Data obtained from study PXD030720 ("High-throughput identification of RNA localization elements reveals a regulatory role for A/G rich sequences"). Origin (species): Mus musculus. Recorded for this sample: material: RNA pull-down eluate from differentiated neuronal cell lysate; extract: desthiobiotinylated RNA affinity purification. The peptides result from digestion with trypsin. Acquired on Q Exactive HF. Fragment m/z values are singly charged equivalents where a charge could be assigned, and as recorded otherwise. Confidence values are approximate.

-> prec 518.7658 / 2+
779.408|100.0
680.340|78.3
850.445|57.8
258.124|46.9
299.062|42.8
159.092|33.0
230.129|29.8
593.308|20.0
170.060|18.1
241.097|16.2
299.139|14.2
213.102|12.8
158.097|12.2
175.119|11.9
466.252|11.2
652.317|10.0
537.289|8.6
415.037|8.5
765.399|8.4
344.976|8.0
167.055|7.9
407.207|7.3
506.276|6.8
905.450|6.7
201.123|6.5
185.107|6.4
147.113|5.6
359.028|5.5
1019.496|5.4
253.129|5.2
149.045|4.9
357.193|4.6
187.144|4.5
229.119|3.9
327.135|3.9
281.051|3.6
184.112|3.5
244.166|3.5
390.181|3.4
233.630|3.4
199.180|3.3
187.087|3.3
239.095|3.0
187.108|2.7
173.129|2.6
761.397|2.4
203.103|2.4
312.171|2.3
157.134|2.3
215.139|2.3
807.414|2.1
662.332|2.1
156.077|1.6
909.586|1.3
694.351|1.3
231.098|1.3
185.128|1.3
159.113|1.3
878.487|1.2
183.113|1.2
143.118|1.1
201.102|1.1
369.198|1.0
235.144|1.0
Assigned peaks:
y(7)	779.408
y(6)	680.340
y(8)	850.445
b(2)	258.124
imm(W)	159.092
a(2)	230.129
y(5)	593.308
y(1)	175.119
y(3)	407.207
y(4)	506.276
b(3)	357.193
y(3)-NH3	390.181
internal VS	187.108
y(7)-H2O	761.397
y(6)-H2O	662.332
internal VS-CO	159.113
Best hit: WAVSSVMTR
Est. probability: 99%
Modifications: none; Elemental formula: C45H73N13O13S; Mass error: -0.1 ppm; Source protein: Actin-histidine N-methyltransferase (Setd3, Q91WC0); Position in protein: 246-254; Neutral mass: 1035.517 Da; Order not shown by the fragments: M7-T8